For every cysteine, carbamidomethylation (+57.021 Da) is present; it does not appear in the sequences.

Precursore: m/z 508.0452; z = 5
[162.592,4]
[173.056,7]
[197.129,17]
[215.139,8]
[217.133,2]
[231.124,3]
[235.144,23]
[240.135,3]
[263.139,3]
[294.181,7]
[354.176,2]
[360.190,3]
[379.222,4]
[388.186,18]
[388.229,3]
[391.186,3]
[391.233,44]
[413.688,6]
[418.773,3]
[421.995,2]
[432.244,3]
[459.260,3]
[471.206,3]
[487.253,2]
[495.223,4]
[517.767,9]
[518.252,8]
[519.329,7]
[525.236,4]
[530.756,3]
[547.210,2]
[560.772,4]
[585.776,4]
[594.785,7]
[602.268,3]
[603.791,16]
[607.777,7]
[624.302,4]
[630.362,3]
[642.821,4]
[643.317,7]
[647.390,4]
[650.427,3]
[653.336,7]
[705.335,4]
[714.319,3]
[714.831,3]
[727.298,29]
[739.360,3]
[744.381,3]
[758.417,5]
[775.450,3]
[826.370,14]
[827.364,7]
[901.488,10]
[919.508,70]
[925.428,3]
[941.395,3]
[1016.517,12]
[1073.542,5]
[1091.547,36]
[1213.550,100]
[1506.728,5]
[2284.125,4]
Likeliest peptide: ELYVSDKHGSDVDGDGSQQKPFK
Reliability: 90%
Modifications: none | Monoisotopic mass: 2535.1878 Da | Precursor mass error: +0.7 ppm | Bond coverage: 9 of 22 | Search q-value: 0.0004 | Protein: Asparagine--tRNA ligase, cytoplasmic (LOC113039071, A0A6P6IYA5) | Precursor neutral mass: 2535.190 Da | Residues whose order the peaks leave open: E1-V12, G16-S17, F22-K23
Peaks accounted for:
[162.592,4] ?
[173.056,7] DG internal
[197.129,17] ?
[215.139,8] a2
[217.133,2] ?
[231.124,3] ?
[235.144,23] YV-CO internal
[240.135,3] ?
[263.139,3] YV internal
[294.181,7] y2
[354.176,2] ?
[360.190,3] ?
[379.222,4] ?
[388.186,18] b3-H2O
[388.229,3] y6++
[391.186,3] ?
[391.233,44] y3
[413.688,6] ?
[418.773,3] ?
[421.995,2] ?
[432.244,3] ?
[459.260,3] ?
[471.206,3] ?
[487.253,2] b4-H2O
[495.223,4] ?
[517.767,9] y9++
[518.252,8] ?
[519.329,7] y4
[525.236,4] ?
[530.756,3] ?
[547.210,2] ?
[560.772,4] ?
[585.776,4] ?
[594.785,7] y11-H2O++
[602.268,3] ?
[603.791,16] y11++
[607.777,7] b11-NH3++
[624.302,4] ?
[630.362,3] y5-NH3
[642.821,4] ?
[643.317,7] ?
[647.390,4] y5
[650.427,3] ?
[653.336,7] ?
[705.335,4] ?
[714.319,3] b13-H2O++
[714.831,3] ?
[727.298,29] ?
[739.360,3] ?
[744.381,3] ?
[758.417,5] y6-NH3
[775.450,3] y6
[826.370,14] ?
[827.364,7] ?
[901.488,10] y8-H2O
[919.508,70] y8
[925.428,3] ?
[941.395,3] ?
[1016.517,12] y9-H2O
[1073.542,5] y10-H2O
[1091.547,36] y10
[1213.550,100] b11-H2O
[1506.728,5] ?
[2284.125,4] ?

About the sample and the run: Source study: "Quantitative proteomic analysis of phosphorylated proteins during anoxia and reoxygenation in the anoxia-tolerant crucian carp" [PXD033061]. This one is from Carassius carassius. Sample conditions: material: brain; extract: phosphopeptides (TiO2 enrichment). Protease used: trypsin. Spectrometer: Q Exactive.